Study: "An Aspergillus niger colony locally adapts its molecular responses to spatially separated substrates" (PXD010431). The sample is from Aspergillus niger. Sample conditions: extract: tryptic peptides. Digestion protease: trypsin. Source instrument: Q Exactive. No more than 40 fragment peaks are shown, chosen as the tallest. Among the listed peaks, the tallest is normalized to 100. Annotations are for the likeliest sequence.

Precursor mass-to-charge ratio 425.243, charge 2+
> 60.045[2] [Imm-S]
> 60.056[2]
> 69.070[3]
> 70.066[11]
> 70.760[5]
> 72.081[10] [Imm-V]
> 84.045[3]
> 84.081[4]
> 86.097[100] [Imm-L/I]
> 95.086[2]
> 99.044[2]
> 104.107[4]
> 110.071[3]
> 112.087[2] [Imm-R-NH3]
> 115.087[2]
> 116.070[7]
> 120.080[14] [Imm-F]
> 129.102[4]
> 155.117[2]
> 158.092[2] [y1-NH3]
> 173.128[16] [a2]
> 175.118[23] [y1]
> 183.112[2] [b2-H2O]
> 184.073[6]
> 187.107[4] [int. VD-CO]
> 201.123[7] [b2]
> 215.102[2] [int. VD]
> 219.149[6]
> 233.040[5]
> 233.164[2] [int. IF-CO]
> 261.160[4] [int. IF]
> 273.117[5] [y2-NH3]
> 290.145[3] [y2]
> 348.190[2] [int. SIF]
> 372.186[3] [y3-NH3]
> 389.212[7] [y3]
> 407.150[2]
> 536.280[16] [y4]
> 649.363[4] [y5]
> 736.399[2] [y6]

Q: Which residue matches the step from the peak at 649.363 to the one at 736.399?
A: The distance between the peaks is 87.036, which fits the residue mass of serine (S), 87.032.

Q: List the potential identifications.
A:
* LSIFVDR (prob. 0.99)